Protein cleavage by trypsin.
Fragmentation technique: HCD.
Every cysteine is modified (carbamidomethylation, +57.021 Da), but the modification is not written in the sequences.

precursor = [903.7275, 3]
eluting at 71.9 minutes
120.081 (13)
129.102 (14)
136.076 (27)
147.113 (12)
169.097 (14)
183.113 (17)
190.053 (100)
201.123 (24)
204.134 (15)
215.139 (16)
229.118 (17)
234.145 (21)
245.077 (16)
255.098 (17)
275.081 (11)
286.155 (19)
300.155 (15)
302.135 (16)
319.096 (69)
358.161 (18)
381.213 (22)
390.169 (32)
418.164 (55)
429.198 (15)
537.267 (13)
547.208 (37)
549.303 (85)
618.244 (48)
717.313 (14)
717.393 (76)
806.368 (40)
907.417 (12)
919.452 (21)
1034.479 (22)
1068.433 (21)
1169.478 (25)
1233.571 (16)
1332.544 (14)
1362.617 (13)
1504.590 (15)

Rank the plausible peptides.
[Acetyl]-M[Oxidation]EVEAVCGGAGEVEAQDSDPAPAFSK (0.99)

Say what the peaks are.
147.113,y1
234.145,y2
381.213,y3
549.303,y5
717.393,y7
919.452,y9
1034.479,y10
1233.571,y12
1362.617,y13
190.053,b1
319.096,b2
418.164,b3
547.208,b4
618.244,b5
717.313,b6
129.102,y1-H2O
255.098,b2-CH4SO
390.169,a3
169.097,int PA
201.123,int EV-CO
229.118,int EV
275.081,int CGG
300.155,int VEA
358.161,int EVE
429.198,int EVEA
120.081,immonium F

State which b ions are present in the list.
b1, b2, b3, b4, b5 and b6.

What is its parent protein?
Replication factor C subunit 2 (RFC2, P35250), residues 1 to 26.